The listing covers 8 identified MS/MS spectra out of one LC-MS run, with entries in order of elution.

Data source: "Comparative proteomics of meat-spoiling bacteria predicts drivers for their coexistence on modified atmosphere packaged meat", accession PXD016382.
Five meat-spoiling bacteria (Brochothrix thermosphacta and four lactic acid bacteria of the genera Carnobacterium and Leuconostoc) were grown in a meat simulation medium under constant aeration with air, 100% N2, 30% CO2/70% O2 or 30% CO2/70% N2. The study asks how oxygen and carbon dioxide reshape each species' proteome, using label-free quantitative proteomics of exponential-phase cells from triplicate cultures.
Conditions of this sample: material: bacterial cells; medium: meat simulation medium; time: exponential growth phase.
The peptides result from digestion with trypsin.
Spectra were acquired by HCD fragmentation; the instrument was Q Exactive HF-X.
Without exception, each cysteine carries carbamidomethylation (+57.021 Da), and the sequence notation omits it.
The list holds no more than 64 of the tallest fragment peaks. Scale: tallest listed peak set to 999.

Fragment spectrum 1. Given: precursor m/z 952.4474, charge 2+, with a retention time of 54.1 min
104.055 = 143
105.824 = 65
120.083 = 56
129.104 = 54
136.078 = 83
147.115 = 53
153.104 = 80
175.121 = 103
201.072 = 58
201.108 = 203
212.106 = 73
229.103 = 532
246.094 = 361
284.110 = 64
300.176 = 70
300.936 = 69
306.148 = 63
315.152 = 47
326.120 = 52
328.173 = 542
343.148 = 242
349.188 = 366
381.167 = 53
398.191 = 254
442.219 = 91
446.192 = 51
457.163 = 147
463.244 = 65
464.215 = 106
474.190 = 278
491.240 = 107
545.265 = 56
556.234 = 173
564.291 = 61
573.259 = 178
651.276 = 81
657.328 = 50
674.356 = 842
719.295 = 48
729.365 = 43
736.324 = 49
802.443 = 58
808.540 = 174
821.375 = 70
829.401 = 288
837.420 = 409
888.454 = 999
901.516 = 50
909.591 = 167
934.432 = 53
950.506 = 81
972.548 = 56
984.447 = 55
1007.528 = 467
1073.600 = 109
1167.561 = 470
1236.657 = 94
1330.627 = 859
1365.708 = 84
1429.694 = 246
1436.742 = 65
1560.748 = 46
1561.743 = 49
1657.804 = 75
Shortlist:
  MNPMVYCGLYPIDSSR as its M+1 isotope	very high
Peaks accounted for:
104.055 = 143 "imm M"
105.824 = 65 "none"
120.083 = 56 "none"
129.104 = 54 "none"
136.078 = 83 "imm Y"
147.115 = 53 "none"
153.104 = 80 "none"
175.121 = 103 "y1"
201.072 = 58 "none"
201.108 = 203 "int(PM-CO)"
212.106 = 73 "int(NP)"
229.103 = 532 "int(PM)"
246.094 = 361 "b2"
284.110 = 64 "none"
300.176 = 70 "none"
300.936 = 69 "none"
306.148 = 63 "none"
315.152 = 47 "a3"
326.120 = 52 "b3-NH3"
328.173 = 542 "int(PMV)"
343.148 = 242 "b3"
349.188 = 366 "y3"
381.167 = 53 "none"
398.191 = 254 "none"
442.219 = 91 "int(NPMV)"
446.192 = 51 "a4"
457.163 = 147 "b4-NH3"
463.244 = 65 "none"
464.215 = 106 "y4"
474.190 = 278 "b4"
491.240 = 107 "int(PMVY)"
545.265 = 56 "a5"
556.234 = 173 "b5-NH3"
564.291 = 61 "none"
573.259 = 178 "b5"
651.276 = 81 "none"
657.328 = 50 "y6-NH3"
674.356 = 842 "y6"
719.295 = 48 "b6-NH3"
729.365 = 43 "none"
736.324 = 49 "b6"
802.443 = 58 "none"
808.540 = 174 "none"
821.375 = 70 "none"
829.401 = 288 "y14 2+"
837.420 = 409 "y7"
888.454 = 999 "none"
901.516 = 50 "none"
909.591 = 167 "none"
934.432 = 53 "none"
950.506 = 81 "y8"
972.548 = 56 "none"
984.447 = 55 "none"
1007.528 = 467 "y9"
1073.600 = 109 "none"
1167.561 = 470 "y10"
1236.657 = 94 "none"
1330.627 = 859 "y11"
1365.708 = 84 "none"
1429.694 = 246 "y12"
1436.742 = 65 "none"
1560.748 = 46 "y13"
1561.743 = 49 "y13 isotope"
1657.804 = 75 "y14"

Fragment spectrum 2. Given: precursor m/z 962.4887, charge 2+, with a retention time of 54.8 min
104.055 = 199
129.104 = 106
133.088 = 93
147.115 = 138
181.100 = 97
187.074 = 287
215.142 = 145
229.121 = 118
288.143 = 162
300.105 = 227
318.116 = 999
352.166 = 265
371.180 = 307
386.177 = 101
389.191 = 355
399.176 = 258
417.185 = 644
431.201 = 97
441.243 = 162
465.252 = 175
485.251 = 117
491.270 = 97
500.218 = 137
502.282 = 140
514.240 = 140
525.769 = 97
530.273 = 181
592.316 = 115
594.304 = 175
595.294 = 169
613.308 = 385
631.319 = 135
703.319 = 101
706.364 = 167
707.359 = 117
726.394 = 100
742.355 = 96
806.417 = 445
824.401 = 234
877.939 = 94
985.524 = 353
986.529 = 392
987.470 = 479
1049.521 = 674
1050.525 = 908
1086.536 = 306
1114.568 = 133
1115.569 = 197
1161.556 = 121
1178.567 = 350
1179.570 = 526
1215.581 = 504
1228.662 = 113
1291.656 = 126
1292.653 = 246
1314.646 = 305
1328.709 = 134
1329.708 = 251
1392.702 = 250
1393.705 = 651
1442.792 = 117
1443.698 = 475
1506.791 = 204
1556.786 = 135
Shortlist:
  EGMVITIEPM[Oxidation]VNTGTWK as its M+2 isotope	very high
Peaks accounted for:
104.055 = 199 "imm M"
129.104 = 106 "y1-H2O"
133.088 = 93 "none"
147.115 = 138 "y1"
181.100 = 97 "none"
187.074 = 287 "b2"
215.142 = 145 "none"
229.121 = 118 "none"
288.143 = 162 "int(GMV)"
300.105 = 227 "b3-H2O"
318.116 = 999 "b3"
352.166 = 265 "none"
371.180 = 307 "none"
386.177 = 101 "none"
389.191 = 355 "a4"
399.176 = 258 "b4-H2O"
417.185 = 644 "b4"
431.201 = 97 "none"
441.243 = 162 "int(TIEP)"
465.252 = 175 "none"
485.251 = 117 "none"
491.270 = 97 "y4"
500.218 = 137 "none"
502.282 = 140 "none"
514.240 = 140 "none"
525.769 = 97 "none"
530.273 = 181 "b5"
592.316 = 115 "y5"
594.304 = 175 "none"
595.294 = 169 "none"
613.308 = 385 "b6-H2O"
631.319 = 135 "b6"
703.319 = 101 "none"
706.364 = 167 "y6"
707.359 = 117 "none"
726.394 = 100 "b7-H2O"
742.355 = 96 "none"
806.417 = 445 "none"
824.401 = 234 "none"
877.939 = 94 "none"
985.524 = 353 "y9-CH4SO"
986.529 = 392 "y9-CH4SO isotope"
987.470 = 479 "none"
1049.521 = 674 "y9"
1050.525 = 908 "y9 isotope"
1086.536 = 306 "none"
1114.568 = 133 "y10-CH4SO"
1115.569 = 197 "y10-CH4SO isotope"
1161.556 = 121 "none"
1178.567 = 350 "y10"
1179.570 = 526 "y10 isotope"
1215.581 = 504 "none"
1228.662 = 113 "none"
1291.656 = 126 "y11"
1292.653 = 246 "y11 isotope"
1314.646 = 305 "none"
1328.709 = 134 "y12-CH4SO"
1329.708 = 251 "y12-CH4SO isotope"
1392.702 = 250 "y12"
1393.705 = 651 "y12 isotope"
1442.792 = 117 "none"
1443.698 = 475 "none"
1506.791 = 204 "none"
1556.786 = 135 "none"

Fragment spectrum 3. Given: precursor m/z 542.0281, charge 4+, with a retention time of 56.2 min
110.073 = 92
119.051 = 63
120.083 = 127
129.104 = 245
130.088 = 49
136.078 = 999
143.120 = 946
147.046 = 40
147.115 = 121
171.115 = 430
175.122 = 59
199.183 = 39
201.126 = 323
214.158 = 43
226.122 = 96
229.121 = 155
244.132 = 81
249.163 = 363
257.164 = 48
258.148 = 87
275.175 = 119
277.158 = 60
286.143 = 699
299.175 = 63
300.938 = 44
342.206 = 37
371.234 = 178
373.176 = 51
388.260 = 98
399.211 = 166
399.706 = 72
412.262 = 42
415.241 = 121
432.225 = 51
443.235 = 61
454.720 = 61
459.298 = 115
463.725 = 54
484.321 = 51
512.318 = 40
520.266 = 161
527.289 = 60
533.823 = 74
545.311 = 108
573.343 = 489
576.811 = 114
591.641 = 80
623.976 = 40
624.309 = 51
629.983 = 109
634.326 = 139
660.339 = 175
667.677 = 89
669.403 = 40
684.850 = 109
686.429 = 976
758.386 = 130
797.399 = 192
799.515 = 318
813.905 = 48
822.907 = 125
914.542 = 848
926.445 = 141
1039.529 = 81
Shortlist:
  YLDKEFTDILEHDLQER as its M+1 isotope	very high
Peaks accounted for:
110.073 = 92 "imm H"
119.051 = 63 "none"
120.083 = 127 "imm F"
129.104 = 245 "none"
130.088 = 49 "none"
136.078 = 999 "imm Y"
143.120 = 946 "none"
147.046 = 40 "none"
147.115 = 121 "none"
171.115 = 430 "none"
175.122 = 59 "y1"
199.183 = 39 "none"
201.126 = 323 "none"
214.158 = 43 "none"
226.122 = 96 "none"
229.121 = 155 "none"
244.132 = 81 "none"
249.163 = 363 "a2"
257.164 = 48 "none"
258.148 = 87 "none"
275.175 = 119 "none"
277.158 = 60 "b2"
286.143 = 699 "none"
299.175 = 63 "none"
300.938 = 44 "none"
342.206 = 37 "int(DIL)"
371.234 = 178 "none"
373.176 = 51 "int(DKE)"
388.260 = 98 "none"
399.211 = 166 "none"
399.706 = 72 "none"
412.262 = 42 "none"
415.241 = 121 "none"
432.225 = 51 "y3"
443.235 = 61 "none"
454.720 = 61 "y7-H2O 2+"
459.298 = 115 "none"
463.725 = 54 "y7 2+"
484.321 = 51 "none"
512.318 = 40 "none"
520.266 = 161 "y8 2+"
527.289 = 60 "none"
533.823 = 74 "none"
545.311 = 108 "y4"
573.343 = 489 "none"
576.811 = 114 "y9 2+"
591.641 = 80 "y14 3+"
623.976 = 40 "none"
624.309 = 51 "none"
629.983 = 109 "y15 3+"
634.326 = 139 "y10 2+"
660.339 = 175 "y5"
667.677 = 89 "y16 3+"
669.403 = 40 "none"
684.850 = 109 "y11 2+"
686.429 = 976 "none"
758.386 = 130 "y12 2+"
797.399 = 192 "y6"
799.515 = 318 "none"
813.905 = 48 "y13-H2O 2+"
822.907 = 125 "y13 2+"
914.542 = 848 "none"
926.445 = 141 "y7"
1039.529 = 81 "y8"

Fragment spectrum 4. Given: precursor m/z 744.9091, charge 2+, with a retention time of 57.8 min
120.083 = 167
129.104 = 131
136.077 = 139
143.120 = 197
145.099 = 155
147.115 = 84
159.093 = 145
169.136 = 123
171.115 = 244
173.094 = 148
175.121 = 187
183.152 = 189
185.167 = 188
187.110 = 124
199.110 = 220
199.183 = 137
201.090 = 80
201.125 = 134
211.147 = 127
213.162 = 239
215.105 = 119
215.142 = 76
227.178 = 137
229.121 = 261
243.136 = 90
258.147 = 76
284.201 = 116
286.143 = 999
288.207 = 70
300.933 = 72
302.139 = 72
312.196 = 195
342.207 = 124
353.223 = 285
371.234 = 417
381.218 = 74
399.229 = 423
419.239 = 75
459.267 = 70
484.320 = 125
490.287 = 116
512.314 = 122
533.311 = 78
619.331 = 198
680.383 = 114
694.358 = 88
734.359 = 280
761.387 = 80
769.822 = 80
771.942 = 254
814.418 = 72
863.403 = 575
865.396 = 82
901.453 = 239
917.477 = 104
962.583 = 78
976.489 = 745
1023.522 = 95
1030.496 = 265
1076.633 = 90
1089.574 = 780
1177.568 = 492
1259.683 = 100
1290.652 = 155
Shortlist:
  LDGILLEDEAMLR as its M+1 isotope	very high
Peaks accounted for:
120.083 = 167 "none"
129.104 = 131 "none"
136.077 = 139 "none"
143.120 = 197 "int(GI-CO)"
145.099 = 155 "none"
147.115 = 84 "none"
159.093 = 145 "none"
169.136 = 123 "none"
171.115 = 244 "int(GI)"
173.094 = 148 "int(EA-CO)"
175.121 = 187 "y1"
183.152 = 189 "none"
185.167 = 188 "none"
187.110 = 124 "none"
199.110 = 220 "none"
199.183 = 137 "int(IL-CO)"
201.090 = 80 "int(EA)"
201.125 = 134 "a2"
211.147 = 127 "none"
213.162 = 239 "none"
215.105 = 119 "none"
215.142 = 76 "int(LE-CO)"
227.178 = 137 "int(IL)"
229.121 = 261 "b2"
243.136 = 90 "int(LE)"
258.147 = 76 "a3"
284.201 = 116 "int(GIL)"
286.143 = 999 "b3"
288.207 = 70 "y2"
300.933 = 72 "none"
302.139 = 72 "none"
312.196 = 195 "none"
342.207 = 124 "none"
353.223 = 285 "none"
371.234 = 417 "a4"
381.218 = 74 "b4-H2O"
399.229 = 423 "b4"
419.239 = 75 "none"
459.267 = 70 "none"
484.320 = 125 "a5"
490.287 = 116 "y4"
512.314 = 122 "b5"
533.311 = 78 "none"
619.331 = 198 "y5"
680.383 = 114 "none"
694.358 = 88 "none"
734.359 = 280 "y6"
761.387 = 80 "none"
769.822 = 80 "none"
771.942 = 254 "none"
814.418 = 72 "none"
863.403 = 575 "y7"
865.396 = 82 "none"
901.453 = 239 "none"
917.477 = 104 "none"
962.583 = 78 "none"
976.489 = 745 "y8"
1023.522 = 95 "none"
1030.496 = 265 "none"
1076.633 = 90 "none"
1089.574 = 780 "y9"
1177.568 = 492 "none"
1259.683 = 100 "y11"
1290.652 = 155 "none"

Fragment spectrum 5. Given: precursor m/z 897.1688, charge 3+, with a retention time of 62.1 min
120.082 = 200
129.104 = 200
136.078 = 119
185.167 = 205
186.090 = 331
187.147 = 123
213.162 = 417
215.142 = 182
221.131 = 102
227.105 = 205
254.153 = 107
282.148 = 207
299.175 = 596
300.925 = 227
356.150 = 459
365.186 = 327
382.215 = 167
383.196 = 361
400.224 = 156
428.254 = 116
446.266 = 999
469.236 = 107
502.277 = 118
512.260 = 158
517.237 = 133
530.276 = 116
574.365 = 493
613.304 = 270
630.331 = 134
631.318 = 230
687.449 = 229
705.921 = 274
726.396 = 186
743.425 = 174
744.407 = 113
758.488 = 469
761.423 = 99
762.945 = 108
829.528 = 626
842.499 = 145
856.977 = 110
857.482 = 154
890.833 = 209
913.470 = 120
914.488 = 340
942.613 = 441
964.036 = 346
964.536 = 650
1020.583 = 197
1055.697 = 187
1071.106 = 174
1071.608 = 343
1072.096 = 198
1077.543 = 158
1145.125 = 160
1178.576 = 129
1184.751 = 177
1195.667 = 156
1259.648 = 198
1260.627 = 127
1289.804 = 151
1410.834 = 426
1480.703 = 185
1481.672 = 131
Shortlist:
  QGLTFTIVDTSNPEEIIAAIKPTTK as its M+2 isotope	very high
Peaks accounted for:
120.082 = 200 "imm F"
129.104 = 200 "y1-H2O"
136.078 = 119 "none"
185.167 = 205 "int(IV-CO)"
186.090 = 331 "b2"
187.147 = 123 "int(LT-CO)"
213.162 = 417 "int(IV)"
215.142 = 182 "int(LT)"
221.131 = 102 "none"
227.105 = 205 "int(PE)"
254.153 = 107 "none"
282.148 = 207 "b3-NH3"
299.175 = 596 "b3"
300.925 = 227 "none"
356.150 = 459 "int(PEE)"
365.186 = 327 "none"
382.215 = 167 "b4-H2O"
383.196 = 361 "b4-NH3"
400.224 = 156 "b4"
428.254 = 116 "y4-H2O"
446.266 = 999 "y4"
469.236 = 107 "int(PEEI)"
502.277 = 118 "none"
512.260 = 158 "none"
517.237 = 133 "none"
530.276 = 116 "b5-NH3"
574.365 = 493 "y5"
613.304 = 270 "none"
630.331 = 134 "b6-H2O"
631.318 = 230 "b6-NH3"
687.449 = 229 "y6"
705.921 = 274 "y13 2+"
726.396 = 186 "none"
743.425 = 174 "b7-H2O"
744.407 = 113 "b7-NH3"
758.488 = 469 "y7"
761.423 = 99 "b7"
762.945 = 108 "y14 2+"
829.528 = 626 "y8"
842.499 = 145 "b8-H2O"
856.977 = 110 "y16 2+"
857.482 = 154 "y16 2+ isotope"
890.833 = 209 "prec-NH3 3+"
913.470 = 120 "none"
914.488 = 340 "y17 2+"
942.613 = 441 "y9"
964.036 = 346 "y18 2+"
964.536 = 650 "y18 2+ isotope"
1020.583 = 197 "y19 2+"
1055.697 = 187 "y10"
1071.106 = 174 "y20 2+"
1071.608 = 343 "y20 2+ isotope"
1072.096 = 198 "none"
1077.543 = 158 "none"
1145.125 = 160 "none"
1178.576 = 129 "none"
1184.751 = 177 "y11"
1195.667 = 156 "none"
1259.648 = 198 "b12-H2O"
1260.627 = 127 "b12-NH3"
1289.804 = 151 "none"
1410.834 = 426 "y13"
1480.703 = 185 "none"
1481.672 = 131 "none"

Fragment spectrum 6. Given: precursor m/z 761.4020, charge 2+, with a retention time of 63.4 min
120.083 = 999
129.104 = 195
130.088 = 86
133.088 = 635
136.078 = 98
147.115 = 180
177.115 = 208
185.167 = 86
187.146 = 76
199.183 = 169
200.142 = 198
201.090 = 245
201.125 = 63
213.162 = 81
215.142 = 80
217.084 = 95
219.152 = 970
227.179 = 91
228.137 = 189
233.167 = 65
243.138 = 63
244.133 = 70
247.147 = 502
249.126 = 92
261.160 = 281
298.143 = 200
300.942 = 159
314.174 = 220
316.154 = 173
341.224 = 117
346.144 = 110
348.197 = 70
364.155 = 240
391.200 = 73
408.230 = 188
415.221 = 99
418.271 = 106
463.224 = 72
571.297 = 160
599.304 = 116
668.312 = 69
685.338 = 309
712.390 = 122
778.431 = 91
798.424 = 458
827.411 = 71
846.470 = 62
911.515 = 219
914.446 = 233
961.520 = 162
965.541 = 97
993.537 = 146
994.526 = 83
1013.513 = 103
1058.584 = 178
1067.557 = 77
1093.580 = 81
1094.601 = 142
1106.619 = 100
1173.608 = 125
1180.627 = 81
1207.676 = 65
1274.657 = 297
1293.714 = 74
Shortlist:
  VFTDFIINYFNK as its M+1 isotope	very high
Peaks accounted for:
120.083 = 999 "imm F"
129.104 = 195 "y1-H2O"
130.088 = 86 "y1-NH3"
133.088 = 635 "none"
136.078 = 98 "imm Y"
147.115 = 180 "y1"
177.115 = 208 "none"
185.167 = 86 "none"
187.146 = 76 "none"
199.183 = 169 "int(II-CO)"
200.142 = 198 "int(IN-CO)"
201.090 = 245 "none"
201.125 = 63 "none"
213.162 = 81 "none"
215.142 = 80 "none"
217.084 = 95 "int(TD)"
219.152 = 970 "a2"
227.179 = 91 "int(II)"
228.137 = 189 "int(IN)"
233.167 = 65 "none"
243.138 = 63 "none"
244.133 = 70 "y2-NH3"
247.147 = 502 "b2"
249.126 = 92 "int(FT)"
261.160 = 281 "y2"
298.143 = 200 "none"
300.942 = 159 "none"
314.174 = 220 "none"
316.154 = 173 "none"
341.224 = 117 "int(IIN)"
346.144 = 110 "int(FTD-H2O)"
348.197 = 70 "b3"
364.155 = 240 "int(FTD)"
391.200 = 73 "y3-NH3"
408.230 = 188 "y3"
415.221 = 99 "none"
418.271 = 106 "none"
463.224 = 72 "b4"
571.297 = 160 "y4"
599.304 = 116 "none"
668.312 = 69 "y5-NH3"
685.338 = 309 "y5"
712.390 = 122 "none"
778.431 = 91 "none"
798.424 = 458 "y6"
827.411 = 71 "none"
846.470 = 62 "none"
911.515 = 219 "y7"
914.446 = 233 "none"
961.520 = 162 "none"
965.541 = 97 "none"
993.537 = 146 "none"
994.526 = 83 "none"
1013.513 = 103 "none"
1058.584 = 178 "y8"
1067.557 = 77 "none"
1093.580 = 81 "none"
1094.601 = 142 "none"
1106.619 = 100 "none"
1173.608 = 125 "y9"
1180.627 = 81 "none"
1207.676 = 65 "none"
1274.657 = 297 "y10"
1293.714 = 74 "none"

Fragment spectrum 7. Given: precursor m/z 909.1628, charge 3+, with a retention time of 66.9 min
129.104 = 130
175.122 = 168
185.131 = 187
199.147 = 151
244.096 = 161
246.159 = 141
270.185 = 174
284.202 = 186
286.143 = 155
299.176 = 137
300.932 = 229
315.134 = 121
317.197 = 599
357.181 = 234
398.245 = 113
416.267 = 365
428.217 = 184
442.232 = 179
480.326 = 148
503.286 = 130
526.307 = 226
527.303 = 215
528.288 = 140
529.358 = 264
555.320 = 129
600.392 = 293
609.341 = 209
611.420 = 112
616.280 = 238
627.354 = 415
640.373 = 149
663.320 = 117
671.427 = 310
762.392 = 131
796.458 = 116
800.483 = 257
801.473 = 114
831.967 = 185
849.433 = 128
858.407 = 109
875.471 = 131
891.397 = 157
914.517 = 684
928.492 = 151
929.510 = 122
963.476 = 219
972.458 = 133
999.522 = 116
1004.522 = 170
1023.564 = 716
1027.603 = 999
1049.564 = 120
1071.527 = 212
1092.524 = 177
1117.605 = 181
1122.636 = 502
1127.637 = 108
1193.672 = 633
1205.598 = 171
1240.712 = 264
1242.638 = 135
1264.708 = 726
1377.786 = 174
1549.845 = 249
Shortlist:
  VVAQQTPGFAGADLENVLNEAALVAAR as its M+1 isotope	very high
Peaks accounted for:
129.104 = 130 "none"
175.122 = 168 "y1"
185.131 = 187 "none"
199.147 = 151 "b2"
244.096 = 161 "int(GAD)"
246.159 = 141 "y2"
270.185 = 174 "b3"
284.202 = 186 "int(ALV)"
286.143 = 155 "none"
299.176 = 137 "int(VAQ)"
300.932 = 229 "none"
315.134 = 121 "int(NEA)"
317.197 = 599 "y3"
357.181 = 234 "int(LEN)"
398.245 = 113 "b4"
416.267 = 365 "y4"
428.217 = 184 "int(LNEA)"
442.232 = 179 "none"
480.326 = 148 "none"
503.286 = 130 "none"
526.307 = 226 "b5"
527.303 = 215 "none"
528.288 = 140 "none"
529.358 = 264 "y5"
555.320 = 129 "none"
600.392 = 293 "y6"
609.341 = 209 "b6-H2O"
611.420 = 112 "none"
616.280 = 238 "none"
627.354 = 415 "b6"
640.373 = 149 "none"
663.320 = 117 "none"
671.427 = 310 "y7"
762.392 = 131 "none"
796.458 = 116 "none"
800.483 = 257 "none"
801.473 = 114 "none"
831.967 = 185 "none"
849.433 = 128 "none"
858.407 = 109 "none"
875.471 = 131 "none"
891.397 = 157 "none"
914.517 = 684 "y9"
928.492 = 151 "b9"
929.510 = 122 "none"
963.476 = 219 "none"
972.458 = 133 "none"
999.522 = 116 "none"
1004.522 = 170 "none"
1023.564 = 716 "none"
1027.603 = 999 "y10"
1049.564 = 120 "y21 2+"
1071.527 = 212 "none"
1092.524 = 177 "none"
1117.605 = 181 "none"
1122.636 = 502 "none"
1127.637 = 108 "none"
1193.672 = 633 "none"
1205.598 = 171 "none"
1240.712 = 264 "y12"
1242.638 = 135 "b13"
1264.708 = 726 "none"
1377.786 = 174 "none"
1549.845 = 249 "none"

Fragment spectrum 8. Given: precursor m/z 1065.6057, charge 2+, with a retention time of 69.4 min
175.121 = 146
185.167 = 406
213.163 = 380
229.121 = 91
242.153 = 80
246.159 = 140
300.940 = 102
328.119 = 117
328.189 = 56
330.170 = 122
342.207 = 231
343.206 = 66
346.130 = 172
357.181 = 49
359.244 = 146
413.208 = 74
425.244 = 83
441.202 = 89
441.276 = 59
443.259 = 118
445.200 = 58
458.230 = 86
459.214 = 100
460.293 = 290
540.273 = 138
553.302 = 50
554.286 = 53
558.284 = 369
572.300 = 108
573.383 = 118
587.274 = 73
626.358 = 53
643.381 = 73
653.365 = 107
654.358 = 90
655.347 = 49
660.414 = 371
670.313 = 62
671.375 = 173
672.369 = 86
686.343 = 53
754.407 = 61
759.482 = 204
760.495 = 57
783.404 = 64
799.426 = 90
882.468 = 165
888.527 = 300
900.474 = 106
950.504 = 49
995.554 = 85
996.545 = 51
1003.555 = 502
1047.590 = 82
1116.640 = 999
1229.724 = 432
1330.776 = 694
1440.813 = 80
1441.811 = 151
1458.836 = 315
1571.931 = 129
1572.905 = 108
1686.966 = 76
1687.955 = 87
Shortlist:
  LVETDLQTILDEVSLTLAR as its M+1 isotope	very high
Peaks accounted for:
175.121 = 146 "y1"
185.167 = 406 "a2"
213.163 = 380 "b2"
229.121 = 91 "int(VE)"
242.153 = 80 "int(LQ)"
246.159 = 140 "y2"
300.940 = 102 "none"
328.119 = 117 "int(ETD-H2O)"
328.189 = 56 "none"
330.170 = 122 "int(VET)"
342.207 = 231 "b3"
343.206 = 66 "none"
346.130 = 172 "int(ETD)"
357.181 = 49 "int(DLQ)"
359.244 = 146 "y3"
413.208 = 74 "none"
425.244 = 83 "b4-H2O"
441.202 = 89 "none"
441.276 = 59 "none"
443.259 = 118 "b4"
445.200 = 58 "int(VETD)"
458.230 = 86 "int(TDLQ)"
459.214 = 100 "int(ETDL)"
460.293 = 290 "y4"
540.273 = 138 "b5-H2O"
553.302 = 50 "none"
554.286 = 53 "none"
558.284 = 369 "b5"
572.300 = 108 "none"
573.383 = 118 "y5"
587.274 = 73 "none"
626.358 = 53 "none"
643.381 = 73 "y6-NH3"
653.365 = 107 "b6-H2O"
654.358 = 90 "none"
655.347 = 49 "none"
660.414 = 371 "y6"
670.313 = 62 "none"
671.375 = 173 "b6"
672.369 = 86 "none"
686.343 = 53 "none"
754.407 = 61 "none"
759.482 = 204 "y7"
760.495 = 57 "none"
783.404 = 64 "none"
799.426 = 90 "b7"
882.468 = 165 "b8-H2O"
888.527 = 300 "y8"
900.474 = 106 "b8"
950.504 = 49 "y17-NH3 2+"
995.554 = 85 "b9-H2O"
996.545 = 51 "b9-NH3"
1003.555 = 502 "y9"
1047.590 = 82 "none"
1116.640 = 999 "y10"
1229.724 = 432 "y11"
1330.776 = 694 "y12"
1440.813 = 80 "y13-H2O"
1441.811 = 151 "y13-NH3"
1458.836 = 315 "y13"
1571.931 = 129 "y14"
1572.905 = 108 "none"
1686.966 = 76 "none"
1687.955 = 87 "none"